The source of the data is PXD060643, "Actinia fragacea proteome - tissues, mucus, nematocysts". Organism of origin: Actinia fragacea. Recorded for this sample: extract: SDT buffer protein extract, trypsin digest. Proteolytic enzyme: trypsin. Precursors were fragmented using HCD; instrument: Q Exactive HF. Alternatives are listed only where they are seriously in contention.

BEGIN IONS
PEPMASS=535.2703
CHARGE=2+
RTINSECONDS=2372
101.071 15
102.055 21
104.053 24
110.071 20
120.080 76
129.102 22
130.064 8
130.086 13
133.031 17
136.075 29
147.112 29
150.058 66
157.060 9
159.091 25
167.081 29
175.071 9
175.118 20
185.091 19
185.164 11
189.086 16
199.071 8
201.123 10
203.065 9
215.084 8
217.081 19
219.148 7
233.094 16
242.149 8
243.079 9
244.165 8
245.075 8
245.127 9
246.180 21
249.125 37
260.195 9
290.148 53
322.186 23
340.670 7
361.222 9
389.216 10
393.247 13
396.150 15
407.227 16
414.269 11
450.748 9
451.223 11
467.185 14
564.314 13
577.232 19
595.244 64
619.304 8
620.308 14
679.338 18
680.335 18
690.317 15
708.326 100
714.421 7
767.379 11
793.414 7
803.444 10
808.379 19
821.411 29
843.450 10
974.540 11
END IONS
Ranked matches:
* EEHAQIIVM (very strong)
Mass error: -1.2 ppm; Bonds covered: 6 of 8; Measured neutral mass: 1068.526 Da; Peptide ends: one end was not made by the enzyme; Residues the ladder does not order: E1-H3
What each peak is:
m/z 101.071: imm. Q
m/z 102.055: a(1)
m/z 104.053: imm. M
m/z 110.071: imm. H
m/z 150.058: y(1)
m/z 249.125: y(2)
m/z 396.150: b(3)
m/z 467.185: b(4)
m/z 577.232: b(5)-18
m/z 595.244: b(5)
m/z 680.335: a(6)
m/z 690.317: b(6)-18
m/z 708.326: b(6)
m/z 793.414: a(7)
m/z 821.411: b(7)